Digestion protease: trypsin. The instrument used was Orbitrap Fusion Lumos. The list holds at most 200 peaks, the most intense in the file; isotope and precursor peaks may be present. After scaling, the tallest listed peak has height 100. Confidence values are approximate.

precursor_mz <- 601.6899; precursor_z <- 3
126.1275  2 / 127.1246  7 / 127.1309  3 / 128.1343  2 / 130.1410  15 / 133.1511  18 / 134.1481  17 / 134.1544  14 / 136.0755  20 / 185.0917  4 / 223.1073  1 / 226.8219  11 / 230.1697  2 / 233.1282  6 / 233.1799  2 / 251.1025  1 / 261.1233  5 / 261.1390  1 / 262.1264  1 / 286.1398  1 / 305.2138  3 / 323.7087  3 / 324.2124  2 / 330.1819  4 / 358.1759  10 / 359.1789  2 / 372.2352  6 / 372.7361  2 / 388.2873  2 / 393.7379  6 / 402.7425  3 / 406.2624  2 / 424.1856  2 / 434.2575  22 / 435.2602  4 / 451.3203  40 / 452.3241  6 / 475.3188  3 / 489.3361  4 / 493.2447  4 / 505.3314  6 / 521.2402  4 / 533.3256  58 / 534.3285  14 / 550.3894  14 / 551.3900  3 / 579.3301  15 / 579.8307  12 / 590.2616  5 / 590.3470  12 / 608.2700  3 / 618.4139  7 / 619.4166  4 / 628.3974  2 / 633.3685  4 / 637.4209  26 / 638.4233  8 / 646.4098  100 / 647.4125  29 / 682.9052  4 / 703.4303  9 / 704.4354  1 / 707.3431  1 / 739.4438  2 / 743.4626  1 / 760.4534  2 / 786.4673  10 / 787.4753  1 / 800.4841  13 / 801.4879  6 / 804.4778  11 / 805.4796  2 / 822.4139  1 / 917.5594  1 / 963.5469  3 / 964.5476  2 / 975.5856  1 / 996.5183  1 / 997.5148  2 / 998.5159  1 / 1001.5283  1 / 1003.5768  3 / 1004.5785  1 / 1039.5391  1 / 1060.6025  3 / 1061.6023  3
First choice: [+304.2071]-EVIPPYYSVK[+304.2071] [0.99]
PTMs: a TMTpro tag on the N-terminus and a TMTpro tag on K10 | Share of listed intensity explained: 80% | Cleavages seen: 9 of 9 | Measured neutral mass: 1802.048 Da | Order not fixed by the main ion series: none
Interpreted peaks: 126.1275 [reporter], 127.1246 [reporter], 127.1309 [reporter], 128.1343 [reporter], 130.1410 [reporter], 133.1511 [reporter], 134.1481 [reporter], 134.1544 [reporter], 136.0755 [imm. Y], 223.1073 [internal YS-CO], 233.1282 [internal PY-CO], 251.1025 [internal YS], 261.1233 [internal PY], 262.1264 [internal PY isotope], 305.2138 [cleaved tag], 358.1759 [internal PPY], 359.1789 [internal PPY isotope], 406.2624 [a1], 424.1856 [internal PYY], 434.2575 [b1], 435.2602 [b1 isotope], 451.3203 [y1], 452.3241 [y1 isotope], 505.3314 [a2], 521.2402 [internal PPYY], 533.3256 [b2], 534.3285 [b2 isotope], 550.3894 [y2], 551.3900 [y2 isotope], 579.3301 [y7++], 579.8307 [y7++ isotope], 608.2700 [internal PPYYS], 618.4139 [a3], 619.4166 [a3 isotope], 628.3974 [b3-H2O], 637.4209 [y3], 638.4233 [y3 isotope], 646.4098 [b3], 647.4125 [b3 isotope], 707.3431 [internal PPYYSV], 743.4626 [b4], 800.4841 [y4], 801.4879 [y4 isotope], 963.5469 [y5], 964.5476 [y5 isotope], 975.5856 [a6], 1003.5768 [b6], 1004.5785 [b6 isotope], 1060.6025 [y6], 1061.6023 [y6 isotope]